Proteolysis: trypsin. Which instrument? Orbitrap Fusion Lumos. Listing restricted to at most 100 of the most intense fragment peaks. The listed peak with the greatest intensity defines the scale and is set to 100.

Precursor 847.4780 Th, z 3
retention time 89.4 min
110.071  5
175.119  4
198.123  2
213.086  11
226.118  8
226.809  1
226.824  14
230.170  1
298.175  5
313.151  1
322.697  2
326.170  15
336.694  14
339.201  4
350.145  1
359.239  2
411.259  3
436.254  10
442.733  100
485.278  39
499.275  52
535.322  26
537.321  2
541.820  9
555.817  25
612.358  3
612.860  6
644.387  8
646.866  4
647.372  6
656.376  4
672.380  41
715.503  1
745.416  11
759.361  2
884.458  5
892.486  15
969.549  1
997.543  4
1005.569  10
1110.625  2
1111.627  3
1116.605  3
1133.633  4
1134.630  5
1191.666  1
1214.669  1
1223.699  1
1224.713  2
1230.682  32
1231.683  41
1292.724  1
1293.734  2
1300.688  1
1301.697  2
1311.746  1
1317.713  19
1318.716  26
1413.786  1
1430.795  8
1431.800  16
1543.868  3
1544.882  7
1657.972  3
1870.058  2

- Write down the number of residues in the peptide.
  It has 20 residues.

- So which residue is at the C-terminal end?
  Arginine, R.

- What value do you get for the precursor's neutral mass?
  (m/z − 1.00728) × 3 = 2539.412 Da.

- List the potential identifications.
    [TMTpro]-MVHPDIILSPQLFGSEILAR, probability 0.99

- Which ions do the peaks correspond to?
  {"442.733": "b5^2", "499.275": "b6^2", "1231.683": "y11+i", "672.380": "b3", "1230.682": "y11", "1318.716": "y12+i", "535.322": "b2", "555.817": "b7^2", "1317.713": "y12", "892.486": "y8", "326.170": "int PDI", "336.694": "b3^2", "213.086": "int PD", "745.416": "y7", "1005.569": "y9", "436.254": "b1", "644.387": "a3", "1430.795": "y13", "226.118": "int PQ", "647.372": "b9-H2O^2+i", "110.071": "imm(H)", "298.175": "int LSP", "1134.630": "y10+i", "884.458": "b5", "1133.633": "y10", "646.866": "b9-H2O^2", "997.543": "b6", "175.119": "y1", "339.201": "int PQL", "411.259": "int ILSP", "612.358": "b8^2", "1543.868": "y14", "1116.605": "y10-NH3", "1110.625": "b7", "359.239": "y3", "198.123": "int PQ-CO", "1301.697": "y12-NH3+i", "969.549": "a6", "313.151": "int SPQ", "1300.688": "y12-NH3", "1292.724": "b9-H2O", "350.145": "int HPD"}

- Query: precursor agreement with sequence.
  The expected m/z is 847.4792, making the error -1.4 ppm.